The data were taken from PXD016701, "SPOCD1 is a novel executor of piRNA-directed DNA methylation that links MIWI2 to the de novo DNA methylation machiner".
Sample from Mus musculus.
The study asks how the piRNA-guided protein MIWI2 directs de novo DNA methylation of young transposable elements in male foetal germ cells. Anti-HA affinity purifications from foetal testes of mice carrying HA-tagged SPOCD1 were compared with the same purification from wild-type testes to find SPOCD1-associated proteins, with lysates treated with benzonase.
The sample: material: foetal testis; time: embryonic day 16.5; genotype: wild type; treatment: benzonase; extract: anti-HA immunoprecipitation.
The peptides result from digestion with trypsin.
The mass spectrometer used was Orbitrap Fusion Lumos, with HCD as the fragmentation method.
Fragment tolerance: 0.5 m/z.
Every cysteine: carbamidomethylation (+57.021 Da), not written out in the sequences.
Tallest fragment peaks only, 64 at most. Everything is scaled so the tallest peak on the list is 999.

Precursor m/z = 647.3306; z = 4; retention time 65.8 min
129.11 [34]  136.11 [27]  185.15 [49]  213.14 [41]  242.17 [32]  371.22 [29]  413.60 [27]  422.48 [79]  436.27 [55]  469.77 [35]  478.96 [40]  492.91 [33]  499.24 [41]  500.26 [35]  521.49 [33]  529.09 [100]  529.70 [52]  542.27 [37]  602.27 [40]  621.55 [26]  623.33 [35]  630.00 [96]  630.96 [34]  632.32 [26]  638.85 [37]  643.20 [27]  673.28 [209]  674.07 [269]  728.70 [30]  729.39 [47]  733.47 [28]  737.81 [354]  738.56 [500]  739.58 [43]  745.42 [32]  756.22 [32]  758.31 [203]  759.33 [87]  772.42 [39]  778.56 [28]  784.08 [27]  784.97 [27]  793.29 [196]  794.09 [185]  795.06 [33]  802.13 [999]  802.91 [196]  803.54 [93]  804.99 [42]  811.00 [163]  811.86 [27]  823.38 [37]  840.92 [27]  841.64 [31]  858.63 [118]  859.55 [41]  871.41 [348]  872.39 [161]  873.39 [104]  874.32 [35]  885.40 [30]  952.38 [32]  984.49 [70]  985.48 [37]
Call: GVSRNEDLLQESSRPGQAYQVPR
Certainty: 99%
PTMs: none
Precursor error: -0.5 ppm
Backbone bonds with an ion: 10 of 22
From protein: 28S rRNA (cytosine-C(5))-methyltransferase (Nsun5, Q8K4F6)
Protein's organism: Mus musculus
Precursor neutral mass: 2585.293 Da
Residues whose order the peaks leave open: G1-V2, S3-D7, S13-Q17, A18-Y19, V21-R23
Fragment assignments: 129.11 = a2, 136.11 = Y immonium, 371.22 = y3, 499.24 = y4, 529.09 = y14-H2O³⁺, 630.00 = y11²⁺, 673.28 = y12²⁺, 733.47 = y6, 737.81 = y13²⁺, 758.31 = b7, 759.33 = b7 13C, 793.29 = y14-H2O²⁺ or y14-NH3²⁺, 802.13 = y14²⁺, 811.00 = y21³⁺, 858.63 = y15²⁺, 871.41 = b8, 872.39 = b8 13C, 984.49 = b9, 985.48 = b9 13C